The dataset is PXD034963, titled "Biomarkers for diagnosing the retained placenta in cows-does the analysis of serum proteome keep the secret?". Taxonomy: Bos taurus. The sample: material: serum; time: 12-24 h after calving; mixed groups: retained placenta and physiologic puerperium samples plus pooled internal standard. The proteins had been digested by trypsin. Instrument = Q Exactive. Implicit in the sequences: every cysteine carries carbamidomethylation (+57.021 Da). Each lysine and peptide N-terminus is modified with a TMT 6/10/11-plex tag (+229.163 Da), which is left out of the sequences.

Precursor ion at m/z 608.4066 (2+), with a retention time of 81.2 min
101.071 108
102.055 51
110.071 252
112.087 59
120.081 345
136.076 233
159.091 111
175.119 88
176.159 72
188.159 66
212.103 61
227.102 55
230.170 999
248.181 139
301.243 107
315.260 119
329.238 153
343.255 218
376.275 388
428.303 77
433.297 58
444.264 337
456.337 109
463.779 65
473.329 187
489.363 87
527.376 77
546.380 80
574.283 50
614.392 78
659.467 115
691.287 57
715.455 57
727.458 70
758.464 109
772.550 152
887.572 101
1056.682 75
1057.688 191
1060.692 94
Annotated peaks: y1 at 376.275, y2 at 489.363, y4 at 659.467, y5 at 772.550, y6 at 887.572, b1 at 329.238, b2 at 444.264, b5 at 727.458, a1 at 301.243, whole tag at 230.170
ID: VDIGLIK [99%]
Molecular formula: C51[13C]8H104N10[15N]2O14 | Intensity explained: 43% | Bonds covered: 5 of 6 | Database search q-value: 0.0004 | Protein: Haptoglobin (HP, Q2TBU0) | Species: Bos taurus | Measured neutral mass: 1214.799 Da